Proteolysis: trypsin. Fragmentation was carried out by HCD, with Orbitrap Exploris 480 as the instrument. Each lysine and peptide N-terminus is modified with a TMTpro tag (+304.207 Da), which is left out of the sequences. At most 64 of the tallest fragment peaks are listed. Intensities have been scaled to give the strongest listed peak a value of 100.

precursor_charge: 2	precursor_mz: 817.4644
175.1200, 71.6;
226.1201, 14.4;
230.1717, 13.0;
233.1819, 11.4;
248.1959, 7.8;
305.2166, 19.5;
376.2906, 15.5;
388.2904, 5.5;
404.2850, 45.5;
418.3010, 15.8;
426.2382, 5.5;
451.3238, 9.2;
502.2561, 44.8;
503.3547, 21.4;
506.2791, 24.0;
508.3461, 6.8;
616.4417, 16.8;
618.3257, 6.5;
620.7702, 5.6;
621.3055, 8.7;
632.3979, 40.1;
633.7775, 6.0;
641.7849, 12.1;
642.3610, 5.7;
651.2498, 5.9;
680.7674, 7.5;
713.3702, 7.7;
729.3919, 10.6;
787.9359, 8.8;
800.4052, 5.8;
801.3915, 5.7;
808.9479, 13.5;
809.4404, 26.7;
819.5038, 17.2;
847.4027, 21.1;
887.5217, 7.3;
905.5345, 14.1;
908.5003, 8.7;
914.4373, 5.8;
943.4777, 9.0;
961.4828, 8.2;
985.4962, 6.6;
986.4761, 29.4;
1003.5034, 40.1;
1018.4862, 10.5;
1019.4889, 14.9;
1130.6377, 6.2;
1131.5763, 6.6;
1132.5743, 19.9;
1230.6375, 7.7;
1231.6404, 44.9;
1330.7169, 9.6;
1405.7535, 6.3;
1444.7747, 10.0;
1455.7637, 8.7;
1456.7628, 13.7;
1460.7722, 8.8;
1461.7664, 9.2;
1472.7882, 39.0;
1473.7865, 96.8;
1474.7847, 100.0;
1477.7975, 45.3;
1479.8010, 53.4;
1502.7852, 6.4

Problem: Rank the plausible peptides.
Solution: VVLSDSPQLSER [almost certain, 99%]

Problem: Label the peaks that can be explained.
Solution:
y1	175.1200
y6	729.3919
y9	1018.4862
y10	1131.5763
y11	1230.6375
b1	404.2850
b2	503.3547
b3	616.4417
b6	905.5345
b8	1130.6377
y8-NH3	914.4373
b6-H2O	887.5217
a1	376.2906
p-NH3²⁺	808.9479
SPQL internal	426.2382
whole tag	305.2166

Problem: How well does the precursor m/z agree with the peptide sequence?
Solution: The error is +8.3 ppm relative to the theoretical m/z of 817.4576.

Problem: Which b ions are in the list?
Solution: b1, b2, b3, b6 and b8.

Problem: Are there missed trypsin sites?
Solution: None.